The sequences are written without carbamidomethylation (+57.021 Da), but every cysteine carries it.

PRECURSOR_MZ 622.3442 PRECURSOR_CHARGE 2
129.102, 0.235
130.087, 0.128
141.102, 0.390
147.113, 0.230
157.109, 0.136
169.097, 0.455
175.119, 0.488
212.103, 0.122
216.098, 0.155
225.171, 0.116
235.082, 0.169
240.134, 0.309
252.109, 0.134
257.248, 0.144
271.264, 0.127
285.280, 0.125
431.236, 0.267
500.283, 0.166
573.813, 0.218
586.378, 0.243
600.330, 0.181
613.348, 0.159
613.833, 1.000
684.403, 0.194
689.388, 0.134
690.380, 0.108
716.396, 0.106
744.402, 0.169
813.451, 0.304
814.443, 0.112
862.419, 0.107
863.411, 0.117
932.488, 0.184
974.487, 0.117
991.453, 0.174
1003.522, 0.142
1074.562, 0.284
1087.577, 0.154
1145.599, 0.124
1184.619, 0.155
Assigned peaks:
- y1+ +R, 175.119
- y3+ +QQ, 431.236
- y6+ +LAE, 744.402
- y8+ +TE, 974.487
- y9+ +L, 1087.577
- b4+, 500.283
- b6+ +LA, 684.403
- b7+ +E, 813.451
- y1-H2O+, 157.109
- parent-NH3++, 613.833
Peptide: RLTELAEQQR
Confidence: 99%
Modified residues: none; Chemical formula: C51H90N18O18; Cleavages seen: 6 of 9; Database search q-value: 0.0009; Protein match: Periplasmic chaperone PpiD (C7S16_1043, A0AAW9CT70); Organism: Burkholderia thailandensis; Residues the ladder does not order: T3-E4, L5-A6

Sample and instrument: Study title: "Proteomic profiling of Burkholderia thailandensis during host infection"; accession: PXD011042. Species listed for the study: Homo sapiens and Burkholderia thailandensis. The study applies BONCAT labelling (azidonorleucine incorporated through an engineered methionyl-tRNA synthetase, then biotin click chemistry and streptavidin enrichment) to Burkholderia thailandensis. It profiles the bacterial proteome during infection of A549 human lung epithelial cells and compares it with bacterial monoculture in LB. Input lysates and enriched eluates were analysed, with three biological replicates per condition for the quantitative comparison. The sample: extract: total lysate (input); fraction: gel band 9. Digestion: trypsin. Spectra from Q Exactive.